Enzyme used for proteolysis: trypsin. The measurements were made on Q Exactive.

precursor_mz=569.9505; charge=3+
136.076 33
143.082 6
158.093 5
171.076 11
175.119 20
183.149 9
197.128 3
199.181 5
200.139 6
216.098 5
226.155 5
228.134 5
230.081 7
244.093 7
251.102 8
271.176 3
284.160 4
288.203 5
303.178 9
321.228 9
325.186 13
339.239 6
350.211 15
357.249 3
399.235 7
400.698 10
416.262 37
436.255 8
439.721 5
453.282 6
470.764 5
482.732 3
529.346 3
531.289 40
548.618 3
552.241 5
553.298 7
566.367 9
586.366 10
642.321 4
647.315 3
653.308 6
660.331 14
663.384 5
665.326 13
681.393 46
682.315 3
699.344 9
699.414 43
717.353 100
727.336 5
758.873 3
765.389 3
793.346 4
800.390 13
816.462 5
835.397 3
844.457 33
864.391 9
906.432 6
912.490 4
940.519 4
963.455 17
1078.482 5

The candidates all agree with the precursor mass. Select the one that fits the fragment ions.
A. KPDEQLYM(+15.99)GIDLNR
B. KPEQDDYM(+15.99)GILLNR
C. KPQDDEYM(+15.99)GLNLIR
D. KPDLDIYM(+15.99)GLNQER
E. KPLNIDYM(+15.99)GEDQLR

Answer: E, KPLNIDYM(+15.99)GEDQLR.

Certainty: near certain, 99%
Peak annotations: [(136.076, "imm(Y)"), (158.093, "y1-NH3"), (175.119, "y1"), (200.139, "LN-CO internal"), (216.098, "DQ-CO internal"), (226.155, "b2"), (228.134, "LN internal"), (244.093, "DQ internal"), (271.176, "y2-NH3"), (288.203, "y2"), (321.228, "b3-H2O"), (325.186, "PLN internal"), (339.239, "b3"), (399.235, "y3-NH3"), (416.262, "y3"), (436.255, "b4-NH3"), (453.282, "b4"), (531.289, "y4"), (548.618, "precursor-CH4SO+++"), (553.298, "PLNID internal"), (566.367, "b5"), (642.321, "y5-H2O"), (660.331, "y5"), (663.384, "b6-H2O"), (681.393, "b6"), (699.344, "y6-H2O"), (717.353, "y6"), (800.390, "y7-CH4SO"), (816.462, "a7"), (844.457, "b7"), (864.391, "y7"), (963.455, "y8-CH4SO"), (1078.482, "y9-CH4SO")]